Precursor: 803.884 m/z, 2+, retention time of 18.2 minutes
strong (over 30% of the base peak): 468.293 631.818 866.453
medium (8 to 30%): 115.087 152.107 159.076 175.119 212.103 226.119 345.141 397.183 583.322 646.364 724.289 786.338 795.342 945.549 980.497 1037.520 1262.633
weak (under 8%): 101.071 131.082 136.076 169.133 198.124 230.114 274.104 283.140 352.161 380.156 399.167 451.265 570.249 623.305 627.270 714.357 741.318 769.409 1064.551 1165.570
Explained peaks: y1 at 175.119, y3 at 468.293, y4 at 583.322, y6 at 866.453, y7 at 980.497, y8 at 1037.520, y9 at 1165.570, y10 at 1262.633, y10++ at 631.818, b2 at 159.076, b3 at 230.114, b4 at 345.141, b6 at 570.249, b7 at 627.270, b8 at 741.318, y3-NH3 at 451.265, y10-NH3++ at 623.305, b3-H2O at 212.103, b8-NH3 at 724.289, a2 at 131.082, internal-PQ-CO at 198.124, internal-PQ at 226.119, internal-SAD at 274.104, internal-PQG at 283.140, internal-PQGN at 397.183, internal-PWD at 399.167, Q immonium at 101.071
Call: ASADPQGNPWDPK[Crotonyl]R
Confidence: 99%
Modified residues: crotonylation on K13; Chemical formula: C70H103N21O23; Calculated monoisotopic mass: 1605.7536 Da; Matched intensity: 82%; Backbone bonds with an ion: 10 of 13; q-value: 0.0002; Precursor neutral mass: 1605.753 Da

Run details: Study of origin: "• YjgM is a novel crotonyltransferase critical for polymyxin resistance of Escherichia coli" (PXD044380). Sample source (organism): Escherichia coli. Sample details: material: whole-cell protein; genotype: wild type; extract: crotonyl-lysine peptide enrichment. Proteolysis was carried out with trypsin. Instrument: Q Exactive (fragmentation by HCD).